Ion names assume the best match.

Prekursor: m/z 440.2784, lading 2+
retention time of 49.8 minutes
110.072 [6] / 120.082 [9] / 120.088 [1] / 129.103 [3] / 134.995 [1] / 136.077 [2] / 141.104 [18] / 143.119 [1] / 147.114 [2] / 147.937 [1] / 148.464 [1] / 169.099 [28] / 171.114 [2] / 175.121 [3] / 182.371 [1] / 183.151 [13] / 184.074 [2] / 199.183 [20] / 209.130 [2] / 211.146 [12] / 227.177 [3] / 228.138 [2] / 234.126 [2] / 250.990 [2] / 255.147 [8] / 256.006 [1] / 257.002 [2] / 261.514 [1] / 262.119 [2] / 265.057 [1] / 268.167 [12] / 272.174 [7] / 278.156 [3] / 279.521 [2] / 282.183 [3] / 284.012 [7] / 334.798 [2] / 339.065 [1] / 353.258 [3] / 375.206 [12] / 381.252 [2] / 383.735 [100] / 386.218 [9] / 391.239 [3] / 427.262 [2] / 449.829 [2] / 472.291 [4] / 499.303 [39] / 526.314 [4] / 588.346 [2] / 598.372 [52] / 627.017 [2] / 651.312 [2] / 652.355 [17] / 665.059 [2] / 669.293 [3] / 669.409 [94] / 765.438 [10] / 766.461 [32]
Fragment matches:
- internal-PA-CO, 141.104
- internal-AV-CO, 143.119
- internal-PA, 169.099
- internal-AV, 171.114
- y1, 175.121
- a2, 183.151
- b2, 211.146
- internal-LN, 228.138
- y2-NH3, 255.147
- internal-PAV, 268.167
- y2, 272.174
- b3, 282.183
- a4, 353.258
- b4, 381.252
- y7^2, 383.735
- y3, 386.218
- y4, 499.303
- y5, 598.372
- y6, 669.409
- y7, 766.461
Suggested sequence: LPAVLNPR
Chance of being right: 0.99
Next best: none close
Formula: C40H70N12O10 | Precursor mass error: +9.6 ppm | Matched intensity: 75% | Order taken from the database: none

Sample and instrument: In terms of species, the sample is from Homo sapiens. Method used for fragmentation: HCD.